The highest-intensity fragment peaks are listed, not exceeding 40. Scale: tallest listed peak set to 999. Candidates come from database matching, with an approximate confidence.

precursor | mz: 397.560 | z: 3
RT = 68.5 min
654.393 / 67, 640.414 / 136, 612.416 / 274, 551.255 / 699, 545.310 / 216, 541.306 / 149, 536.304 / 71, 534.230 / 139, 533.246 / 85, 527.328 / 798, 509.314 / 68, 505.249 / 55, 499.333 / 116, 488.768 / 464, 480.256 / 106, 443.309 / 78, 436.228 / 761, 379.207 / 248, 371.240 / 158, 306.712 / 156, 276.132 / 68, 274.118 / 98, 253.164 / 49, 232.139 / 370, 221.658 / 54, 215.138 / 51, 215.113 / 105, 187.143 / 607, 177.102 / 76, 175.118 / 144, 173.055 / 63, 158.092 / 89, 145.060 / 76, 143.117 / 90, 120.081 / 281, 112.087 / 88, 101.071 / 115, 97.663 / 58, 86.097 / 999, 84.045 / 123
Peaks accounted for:
- 175.118: y1
- 232.139: y2
- 379.207: y3
- 436.228: y4
- 551.255: y5
- 276.132: y5^2
- 488.768: y9^2
- 545.310: y10^2
- 215.138: b2
- 371.240: b3
- 527.328: b5
- 640.414: b6
- 158.092: y1-NH3
- 215.113: y2-NH3
- 534.230: y5-NH3
- 480.256: y9-NH3^2
- 509.314: b5-H2O
- 187.143: a2
- 499.333: a5
- 612.416: a6
- 145.060: int. N[+0.9840]G-CO
- 173.055: int. N[+0.9840]G
- 86.097: L/I immonium
- 112.087: R-NH3 immonium
- 120.081: F immonium
Best hit: TIRVGIN[+0.9840]GFGR
Confidence in the match: very strong, 99%
Formula: C52H87N17O15; Calculated mass: 1189.6568 Da; Share of listed intensity explained: 84%; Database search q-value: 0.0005

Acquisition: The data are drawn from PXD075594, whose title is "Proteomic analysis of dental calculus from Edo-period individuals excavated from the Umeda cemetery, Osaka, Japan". Proteins were digested with trypsin. Run on Q Exactive Plus, fragmented with HCD.